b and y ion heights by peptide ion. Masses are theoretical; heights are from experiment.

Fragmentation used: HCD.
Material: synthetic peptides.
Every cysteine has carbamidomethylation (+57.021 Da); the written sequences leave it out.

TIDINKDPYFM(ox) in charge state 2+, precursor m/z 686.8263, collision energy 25
166.053 48 y1
215.139 44 b2
313.122 50 y2
330.166 42 b3
443.250 6 b4
476.185 2 y3
557.293 3 b5
573.238 30 y4
579.760 3 y9²⁺
604.303 2 b10²⁺
685.388 3 b6
688.265 11 y5
800.415 18 b7
816.360 15 y6
930.403 45 y7
1043.487 24 y8
1060.531 29 b9
1158.514 100 y9
1207.599 24 b10

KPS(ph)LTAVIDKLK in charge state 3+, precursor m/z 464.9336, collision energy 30
147.113 7 y1
194.650 2 y3²⁺
226.155 14 b2
252.163 1 y4²⁺
260.197 12 y2
304.146 2 b5²⁺
308.705 17 y5²⁺
358.239 8 y6²⁺
388.292 17 y3
393.758 2 y7²⁺
503.319 70 y4
506.237 3 b4
607.285 10 b5
616.403 100 y5
632.849 1 y11²⁺
678.322 59 b6
715.471 20 y6
777.391 31 b7
786.508 8 y7
887.556 2 y8
890.475 1 b8
1005.502 2 b9

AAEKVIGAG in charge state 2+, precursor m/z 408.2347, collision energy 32
143.081 99 b2
147.076 74 y2
204.098 28 y3
272.124 21 b3
317.182 19 y4
400.219 36 b4
416.250 8 y5
499.287 80 b5
544.345 41 y6
612.372 21 b6
669.393 100 b7
673.388 65 y7
744.425 21 y8

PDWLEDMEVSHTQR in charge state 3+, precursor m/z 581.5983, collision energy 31
175.119 20 y1
213.087 66 b2
271.146 12 y4²⁺
303.178 6 y2
314.662 11 y5²⁺
364.196 15 y6²⁺
399.166 39 b3
404.225 33 y3
494.237 29 y8²⁺
512.250 13 b4
541.284 38 y4
551.751 18 y9²⁺
616.272 48 y10²⁺
628.316 100 y5
641.293 5 b5
672.814 49 y11²⁺
727.385 41 y6
756.320 17 b6
765.854 23 y12²⁺
823.367 36 y13²⁺
856.427 34 y7
987.468 16 y8
1016.403 13 b8
1102.495 28 y9
1231.537 26 y10
1344.621 5 y11

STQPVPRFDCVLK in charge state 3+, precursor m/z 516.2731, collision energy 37
147.113 83 y1
189.087 31 b2
260.197 57 y2
317.146 3 b3
359.265 4 y3
391.199 6 y6²⁺
469.250 2 y7²⁺
517.776 58 y8²⁺
519.296 16 y4
567.310 10 y9²⁺
615.837 100 y10²⁺
634.323 5 y5
679.866 4 y11²⁺
781.391 25 y6
937.492 2 y7
1034.545 54 y8
1133.614 6 y9
1230.666 4 y10

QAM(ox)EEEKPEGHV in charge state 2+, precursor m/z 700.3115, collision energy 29
255.145 17 y2
312.167 20 y3
347.138 16 b3
441.209 4 y4
476.181 11 b4
527.246 19 y9²⁺
538.262 100 y5
605.224 9 b5
641.772 46 b11²⁺
666.357 46 y6
734.266 12 b6
795.400 37 y7
862.361 5 b7
924.442 72 y8
1053.485 78 y9
1088.456 12 b9
1145.478 13 b10

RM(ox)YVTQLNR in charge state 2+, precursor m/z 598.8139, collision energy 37
175.119 100 y1
283.641 2 b4²⁺
289.162 11 y2
304.144 3 b2
334.165 5 b5²⁺
402.246 9 y3
467.207 4 b3
530.305 25 y4
566.276 14 b4
631.352 34 y5
667.323 11 b5
730.421 29 y6
795.382 19 b6
893.484 67 y7
908.466 5 b7
1022.509 4 b8
1040.519 5 y8

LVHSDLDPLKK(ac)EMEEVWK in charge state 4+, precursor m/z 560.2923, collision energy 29
147.113 15 y1
276.642 8 b5²⁺
333.192 24 y2
350.219 16 b3
390.698 44 b7²⁺
432.261 13 y3
437.251 3 b4
486.927 67 y11³⁺
552.278 38 b5
561.303 27 y4
624.818 28 y9²⁺
665.362 29 b6
681.360 15 y10²⁺
690.346 32 y5
709.388 18 b12²⁺
729.887 100 y11²⁺
780.389 42 b7
787.400 9 y12²⁺
821.386 9 y6
950.429 7 y7
990.525 3 b9
1120.534 12 y8

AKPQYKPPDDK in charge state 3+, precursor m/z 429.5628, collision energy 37
147.113 16 y1
200.139 7 b2
262.140 36 y2
286.140 4 y5²⁺
377.167 7 y3
474.219 28 y4
544.275 3 y9²⁺
571.272 100 y5
699.367 8 y6
862.430 6 y7
990.489 2 y8

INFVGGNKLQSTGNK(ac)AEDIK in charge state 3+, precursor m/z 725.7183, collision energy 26
147.113 4 y1
228.134 40 b2
260.197 12 y2
375.203 29 b3
474.271 4 b4
504.266 3 y4
509.264 1 y9²⁺
531.293 1 b5
575.304 5 y5
737.399 3 y13²⁺
745.409 2 y6
794.420 2 y14²⁺
800.926 1 b15²⁺
822.931 10 y15²⁺
830.452 1 b8
851.442 100 y16²⁺
859.452 3 y7
900.976 54 y17²⁺
916.473 10 y8
943.536 2 b9
958.479 2 b18²⁺
974.510 69 y18²⁺
1017.521 6 y9
1031.532 21 y19²⁺
1071.595 1 b10
1104.553 12 y10
1232.612 6 y11
1345.696 4 y12

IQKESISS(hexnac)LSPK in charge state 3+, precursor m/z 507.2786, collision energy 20
242.150 100 b2
244.166 33 y2
331.198 37 y3
370.245 8 b3
393.721 7 b7²⁺
499.287 11 b4
639.843 77 y10²⁺
699.404 12 b6
703.872 34 y11²⁺
786.436 14 b7